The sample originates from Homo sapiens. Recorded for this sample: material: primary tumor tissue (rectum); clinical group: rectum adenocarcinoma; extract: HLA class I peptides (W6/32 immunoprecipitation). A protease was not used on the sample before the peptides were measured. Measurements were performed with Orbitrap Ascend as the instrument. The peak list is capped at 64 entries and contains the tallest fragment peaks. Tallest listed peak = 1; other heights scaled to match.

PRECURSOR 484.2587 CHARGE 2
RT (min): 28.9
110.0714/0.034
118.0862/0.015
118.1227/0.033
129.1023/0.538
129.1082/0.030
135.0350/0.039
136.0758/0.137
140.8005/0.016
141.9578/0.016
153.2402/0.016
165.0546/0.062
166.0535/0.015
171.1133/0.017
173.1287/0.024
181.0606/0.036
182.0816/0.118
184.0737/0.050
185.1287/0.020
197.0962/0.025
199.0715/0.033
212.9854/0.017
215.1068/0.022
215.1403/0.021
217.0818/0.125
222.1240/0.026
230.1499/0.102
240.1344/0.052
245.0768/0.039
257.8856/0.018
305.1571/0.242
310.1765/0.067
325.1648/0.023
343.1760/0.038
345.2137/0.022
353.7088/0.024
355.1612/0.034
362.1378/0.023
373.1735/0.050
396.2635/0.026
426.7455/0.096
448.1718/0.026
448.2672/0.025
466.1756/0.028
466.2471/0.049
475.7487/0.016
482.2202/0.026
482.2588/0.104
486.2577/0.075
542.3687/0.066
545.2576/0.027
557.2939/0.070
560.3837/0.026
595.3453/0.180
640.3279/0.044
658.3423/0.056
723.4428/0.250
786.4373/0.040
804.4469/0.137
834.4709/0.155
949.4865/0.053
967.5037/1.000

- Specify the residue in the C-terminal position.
  Y = tyrosine.

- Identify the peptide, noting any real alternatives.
    DEKIATKY, probability 99%

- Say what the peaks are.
  - 136.0758: Imm-Y
- 182.0816: y1
- 217.0818: a2
- 245.0768: b2
- 310.1765: y2
- 353.7088: y6-NH3^2
- 355.1612: b3-H2O
- 373.1735: b3
- 426.7455: y7^2
- 475.7487: precursor-NH3^2
- 482.2588: y4
- 486.2577: b4
- 557.2939: b5
- 595.3453: y5
- 640.3279: b6-H2O
- 658.3423: b6
- 723.4428: y6
- 786.4373: b7
- 834.4709: y7-H2O

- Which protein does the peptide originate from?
  DNA polymerase alpha catalytic subunit (POLA1, P09884), residues 418 to 425.

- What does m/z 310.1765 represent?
  m/z: 310.1765 | Ion: y2 | Description: the last 2 residues (KY), charge 1+